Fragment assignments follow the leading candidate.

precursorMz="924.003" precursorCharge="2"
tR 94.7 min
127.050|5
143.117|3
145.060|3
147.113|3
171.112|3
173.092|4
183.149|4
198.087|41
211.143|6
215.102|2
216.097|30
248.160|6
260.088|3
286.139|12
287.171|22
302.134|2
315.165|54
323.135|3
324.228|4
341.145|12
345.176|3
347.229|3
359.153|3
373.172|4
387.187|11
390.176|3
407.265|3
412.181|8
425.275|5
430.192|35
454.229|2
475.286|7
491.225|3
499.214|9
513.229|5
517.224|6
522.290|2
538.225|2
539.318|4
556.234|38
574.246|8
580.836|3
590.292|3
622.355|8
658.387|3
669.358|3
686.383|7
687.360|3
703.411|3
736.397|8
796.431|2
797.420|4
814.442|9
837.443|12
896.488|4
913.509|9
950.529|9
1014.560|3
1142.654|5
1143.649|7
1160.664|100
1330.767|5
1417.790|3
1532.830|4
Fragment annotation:
147.113  y1
248.160  y2
347.229  y3
475.286  y4
622.355  y5
736.397  y6
837.443  y7
950.529  y8
1160.664  y10
580.836  y10++
1330.767  y12
1417.790  y13
1532.830  y14
145.060  b1
216.097  b2
315.165  b3
430.192  b4
517.224  b5
574.246  b6
1142.654  y10-H2O
198.087  b2-H2O
412.181  b4-H2O
499.214  b5-H2O
556.234  b6-H2O
287.171  a3
143.117  internal AV-CO
171.112  internal AV
183.149  internal IP-CO
211.143  internal IP
215.102  internal VD
260.088  internal DSG
286.139  internal AVD
302.134  internal VDS
324.228  internal IPL
359.153  internal VDSG
373.172  internal AVDS
390.176  internal NFQ
425.275  internal PLLT
491.225  internal TNFQ
539.318  internal PLLTN
686.383  internal PLLTNF
Proposed sequence: (+43.01)-TAVDSGIPLLTNFQVTK
Confidence: almost certain, 99%
Could also be: none
Modifications: carbamylation on the N-terminus
Molecular formula: C82H135N21O27
Theoretical neutral mass: 1845.9836 Da
Intensity explained: 82%
Bonds covered: 15 of 16
Protein: Carbamoyl-phosphate synthase [ammonia], mitochondrial (CPS1, P31327)
Residues: 1455-1471
Protein's organism: Homo sapiens
Residues whose order the peaks leave open: P8-L9

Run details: The specimen is from Homo sapiens. The sample: material: liver tissue; method: LC-MS/MS, Q Exactive HF. Protein cleavage by trypsin. Fragmentation by HCD.